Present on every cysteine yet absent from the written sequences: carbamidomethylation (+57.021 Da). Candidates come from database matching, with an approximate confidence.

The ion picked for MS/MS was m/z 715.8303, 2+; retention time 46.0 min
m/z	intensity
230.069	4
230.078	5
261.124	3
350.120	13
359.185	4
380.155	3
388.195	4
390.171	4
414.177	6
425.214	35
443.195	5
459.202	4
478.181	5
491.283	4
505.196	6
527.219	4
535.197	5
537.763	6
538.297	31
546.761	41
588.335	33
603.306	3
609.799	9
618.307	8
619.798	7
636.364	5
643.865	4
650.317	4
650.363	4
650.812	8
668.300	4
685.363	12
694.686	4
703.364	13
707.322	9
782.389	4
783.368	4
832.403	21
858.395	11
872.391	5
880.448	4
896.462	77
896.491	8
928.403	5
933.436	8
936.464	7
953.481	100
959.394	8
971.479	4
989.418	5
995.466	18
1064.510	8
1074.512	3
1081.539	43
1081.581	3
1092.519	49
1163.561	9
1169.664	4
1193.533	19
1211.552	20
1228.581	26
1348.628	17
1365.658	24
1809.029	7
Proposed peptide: MAM(+15.99)QGPNFISYR, very high
Chemical formula: C62H95N17O18S2
Theoretical neutral mass: 1429.6482 Da
Matched intensity: 50%
Annotated peaks: 425.214 is y3, 538.297 is y4, 685.363 is y5, 896.462 is y7, 953.481 is y8, 1081.539 is y9, 1228.581 is y10, 650.317 is y11++, 350.120 is b3, 478.181 is b4, 535.197 is b5, 782.389 is y6-NH3, 936.464 is y8-NH3, 1064.510 is y9-NH3, 1211.552 is y10-NH3, 618.307 is y11-CH4SO++, 414.177 is b4-CH4SO, 989.418 is b9-NH3, 707.322 is p-NH3++

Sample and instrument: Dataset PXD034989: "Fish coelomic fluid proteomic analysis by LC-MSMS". Enzymatic digestion was performed using trypsin. Tandem mass spectra were obtained on timsTOF Pro.